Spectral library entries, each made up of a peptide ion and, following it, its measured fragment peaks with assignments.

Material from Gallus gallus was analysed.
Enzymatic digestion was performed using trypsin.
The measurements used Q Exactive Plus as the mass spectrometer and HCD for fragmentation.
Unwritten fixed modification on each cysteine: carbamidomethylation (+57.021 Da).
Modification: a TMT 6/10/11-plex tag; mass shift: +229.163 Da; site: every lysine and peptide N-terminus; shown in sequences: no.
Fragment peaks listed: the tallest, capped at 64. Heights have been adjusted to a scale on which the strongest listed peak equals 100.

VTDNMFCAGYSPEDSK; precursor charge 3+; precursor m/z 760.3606
mass=102.055 int=3 label=imm(E)
mass=104.053 int=21 label=imm(M)
mass=120.081 int=80 label=imm(F)
mass=133.043 int=24 label=imm(C(cam))
mass=136.076 int=58 label=imm(Y)
mass=157.097 int=6 label=internal-SP-28
mass=165.102 int=6
mass=185.093 int=6 label=internal-SP
mass=193.097 int=8 label=internal-GY-28
mass=199.107 int=12 label=internal-PE-28
mass=204.081 int=4 label=internal-CA-28
mass=217.097 int=7
mass=221.092 int=5 label=internal-GY
mass=227.102 int=13 label=internal-PE
mass=230.170 int=30 label=intact tag
mass=232.074 int=9 label=internal-CA
mass=248.180 int=4
mass=251.102 int=7 label=internal-YS
mass=289.096 int=19 label=internal-CAG
mass=301.244 int=5 label=a1
mass=308.126 int=7 label=internal-GYS
mass=329.238 int=11 label=b1
mass=342.130 int=6 label=internal-PED
mass=348.137 int=4
mass=376.275 int=20 label=y1
mass=393.713 int=4 label=y5-18^2
mass=395.701 int=6
mass=402.718 int=40 label=y5^2
mass=429.163 int=4 label=internal-SPED
mass=430.286 int=5 label=b2
mass=446.236 int=8 label=y6^2
mass=462.304 int=4
mass=463.307 int=59 label=y2
mass=469.234 int=7
mass=495.234 int=7
mass=503.745 int=11
mass=539.264 int=4
mass=545.312 int=26 label=b3
mass=559.315 int=12
mass=578.334 int=42 label=y3
mass=618.851 int=3
mass=632.353 int=4
mass=632.849 int=8
mass=659.355 int=59 label=b4
mass=689.369 int=8 label=y4-18
mass=707.379 int=29 label=y4
mass=762.402 int=15 label=a5
mass=790.395 int=86 label=b5
mass=804.428 int=100 label=y5
mass=891.460 int=41 label=y6
mass=904.465 int=9
mass=909.466 int=10 label=a6
mass=937.464 int=47 label=b6
mass=1006.481 int=11
mass=1054.526 int=8 label=y7
mass=1062.555 int=3
mass=1069.496 int=8 label=a7
mass=1097.495 int=15 label=b7
mass=1111.546 int=8 label=y8
mass=1168.532 int=12 label=b8
mass=1182.580 int=5 label=y9
mass=1225.551 int=27 label=b9
mass=1360.620 int=5
mass=1388.601 int=4
Assignment confidence: 0.99

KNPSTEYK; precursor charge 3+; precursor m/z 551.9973
mass=110.072 int=10
mass=121.873 int=2
mass=154.298 int=3
mass=164.701 int=3
mass=188.158 int=3
mass=230.170 int=36 label=intact tag
mass=280.221 int=9
mass=294.218 int=8 label=b1^2
mass=320.284 int=3
mass=337.242 int=10
mass=351.239 int=20 label=b2^2
mass=351.736 int=5
mass=356.450 int=3
mass=376.273 int=13 label=y1
mass=426.742 int=3
mass=428.272 int=4
mass=428.782 int=3
mass=429.282 int=9
mass=430.301 int=3
mass=439.726 int=3
mass=443.281 int=15 label=b4^2
mass=452.735 int=3
mass=471.799 int=3
mass=479.813 int=3
mass=522.180 int=3
mass=536.323 int=5
mass=537.324 int=6
mass=539.339 int=13 label=y2
mass=544.340 int=7
mass=545.992 int=10 label=p-18^3
mass=558.324 int=14 label=b6^2
mass=560.434 int=3
mass=566.365 int=4
mass=587.431 int=4 label=b1
mass=625.861 int=3
mass=648.344 int=3
mass=648.865 int=6
mass=668.379 int=8 label=y3
mass=701.469 int=8 label=b2
mass=712.914 int=6
mass=713.405 int=3
mass=727.426 int=5
mass=733.902 int=3
mass=740.412 int=9
mass=743.419 int=3
mass=748.433 int=18
mass=748.928 int=100
mass=769.427 int=10 label=y4
mass=856.455 int=5 label=y5
mass=930.157 int=3
mass=953.511 int=10 label=y6
mass=1067.560 int=4 label=y7
mass=1188.046 int=3
mass=1267.670 int=3
mass=1339.712 int=12
mass=1685.764 int=3
Assignment confidence: 0.99

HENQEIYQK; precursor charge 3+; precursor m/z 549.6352
mass=100.088 int=6
mass=101.071 int=17 label=imm(Q)
mass=102.055 int=19 label=imm(E)
mass=104.053 int=23
mass=110.071 int=91 label=imm(H)
mass=136.076 int=45 label=imm(Y)
mass=175.118 int=12
mass=209.103 int=6
mass=230.170 int=41 label=intact tag
mass=244.156 int=8 label=y2-17^2
mass=248.180 int=8
mass=248.639 int=9 label=b2^2
mass=291.662 int=8
mass=305.660 int=34 label=b3^2
mass=314.173 int=49
mass=331.217 int=8
mass=339.234 int=6 label=a1
mass=347.178 int=7
mass=355.172 int=35
mass=355.696 int=16
mass=361.176 int=14 label=b4-17^2
mass=367.229 int=27 label=b1
mass=369.689 int=68 label=b4^2
mass=372.197 int=10
mass=376.275 int=65 label=y1
mass=387.170 int=11
mass=402.252 int=6
mass=411.699 int=10
mass=417.184 int=10
mass=419.183 int=8
mass=420.211 int=15
mass=425.206 int=6 label=b5-18^2
mass=425.697 int=26 label=b5-17^2
mass=434.211 int=44 label=b5^2
mass=436.194 int=14
mass=459.238 int=7
mass=463.781 int=7
mass=487.310 int=22 label=y2-17
mass=496.272 int=19 label=b2
mass=501.239 int=13
mass=504.334 int=55 label=y2
mass=506.759 int=6
mass=516.297 int=7
mass=528.596 int=7
mass=572.278 int=48
mass=610.313 int=33 label=b3
mass=631.323 int=100
mass=636.275 int=13
mass=667.286 int=6
mass=667.395 int=84 label=y3
mass=709.336 int=48
mass=710.361 int=7
mass=738.375 int=20 label=b4
mass=761.371 int=8
mass=762.365 int=51
mass=773.331 int=9
mass=780.480 int=19 label=y4
mass=822.410 int=11
mass=839.418 int=10 label=a5
mass=847.441 int=7
mass=850.387 int=6 label=b5-17
mass=867.416 int=39 label=b5
mass=875.447 int=23
mass=980.491 int=7 label=b6
Assignment confidence: 0.99

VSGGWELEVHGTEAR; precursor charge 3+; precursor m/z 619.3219
mass=102.055 int=37 label=imm(E)
mass=110.071 int=77 label=imm(H)
mass=112.087 int=3 label=imm(R-17)
mass=116.070 int=4
mass=158.092 int=8 label=y1-17
mass=159.091 int=31 label=imm(W)
mass=175.118 int=19 label=y1
mass=187.086 int=4
mass=195.087 int=11 label=internal-HG
mass=197.127 int=4
mass=201.589 int=3
mass=215.139 int=5 label=internal-EL-28
mass=220.108 int=3
mass=225.122 int=3 label=internal-EL-18
mass=229.129 int=5 label=y2-17
mass=230.170 int=16 label=intact tag
mass=230.607 int=3
mass=237.134 int=9 label=internal-VH
mass=243.133 int=10 label=internal-EL
mass=246.156 int=44 label=y2
mass=248.178 int=4
mass=296.137 int=3 label=internal-HGT
mass=299.100 int=4
mass=301.243 int=7 label=a1
mass=329.238 int=14 label=b1
mass=335.666 int=61 label=y6^2
mass=344.702 int=7
mass=358.698 int=11
mass=359.154 int=4 label=internal-GTEA
mass=364.693 int=4
mass=367.682 int=4
mass=375.202 int=3 label=y3
mass=376.274 int=4
mass=385.199 int=5 label=y7^2
mass=416.270 int=6 label=b2
mass=423.220 int=7
mass=425.175 int=6 label=internal-HGTE
mass=440.719 int=4 label=y8-18^2
mass=473.291 int=9 label=b3
mass=476.244 int=10 label=y4
mass=496.220 int=4
mass=516.243 int=5 label=y5-17
mass=524.246 int=3
mass=530.312 int=39 label=b4
mass=533.266 int=75 label=y5
mass=653.301 int=7 label=y6-17
mass=670.326 int=71 label=y6
mass=688.397 int=21 label=a5
mass=716.388 int=51 label=b5
mass=769.392 int=32 label=y7
mass=817.437 int=13 label=a6
mass=844.420 int=4
mass=845.433 int=100 label=b6
mass=880.415 int=6
mass=898.434 int=25 label=y8
mass=904.904 int=3
mass=958.514 int=27 label=b7
mass=1010.210 int=3
mass=1011.519 int=15 label=y9
mass=1012.504 int=3
mass=1059.574 int=5
mass=1087.557 int=41 label=b8
mass=1141.587 int=3
mass=1186.625 int=7 label=b9
Assignment confidence: 0.99